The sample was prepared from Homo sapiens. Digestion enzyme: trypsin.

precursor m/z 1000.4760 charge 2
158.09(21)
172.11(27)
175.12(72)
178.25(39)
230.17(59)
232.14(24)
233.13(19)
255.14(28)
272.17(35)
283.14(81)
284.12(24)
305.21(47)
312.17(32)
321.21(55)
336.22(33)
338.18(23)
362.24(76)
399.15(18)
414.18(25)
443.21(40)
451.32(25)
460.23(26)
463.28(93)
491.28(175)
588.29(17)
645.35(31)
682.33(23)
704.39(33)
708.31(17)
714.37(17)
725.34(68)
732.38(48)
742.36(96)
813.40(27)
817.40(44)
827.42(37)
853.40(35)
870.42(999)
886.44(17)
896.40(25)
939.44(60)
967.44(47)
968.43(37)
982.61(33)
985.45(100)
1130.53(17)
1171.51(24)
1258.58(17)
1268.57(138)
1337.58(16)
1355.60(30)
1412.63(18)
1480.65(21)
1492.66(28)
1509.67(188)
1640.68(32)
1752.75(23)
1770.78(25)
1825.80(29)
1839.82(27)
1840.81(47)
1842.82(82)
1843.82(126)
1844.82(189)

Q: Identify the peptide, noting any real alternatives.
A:
#1 [TMTpro]-GEPGSPGEN[Deamidated]GAPGQMGPR [99%]

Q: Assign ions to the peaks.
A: 158.09 [y1-NH3] | 175.12 [y1] | 255.14 [y2-NH3] | 272.17 [y2] | 283.14 [int PGQ] | 284.12 [int EPG] | 305.21 [tag ion] | 312.17 [y3-NH3] | 362.24 [b1] | 399.15 [int PGEN[Deamidated]] | 414.18 [int PGQM] | 443.21 [y4-NH3] | 460.23 [y4] | 463.28 [a2] | 491.28 [b2] | 588.29 [y5] | 645.35 [b4] | 704.39 [a5] | 714.37 [b5-H2O] | 725.34 [y7-NH3] | 732.38 [b5] | 742.36 [y7] | 813.40 [y8] | 853.40 [y9-NH3] | 870.42 [y9] | 968.43 [y10-NH3] | 985.45 [y10] | 1130.53 [b9] | 1171.51 [y12] | 1258.58 [b11] | 1268.57 [y13] | 1337.58 [y14-H2O] | 1355.60 [y14] | 1412.63 [y15] | 1509.67 [y16]

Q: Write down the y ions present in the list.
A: y1, y2, y4, y5, y7, y8, y9, y10, y12, y13, y14, y15 and y16.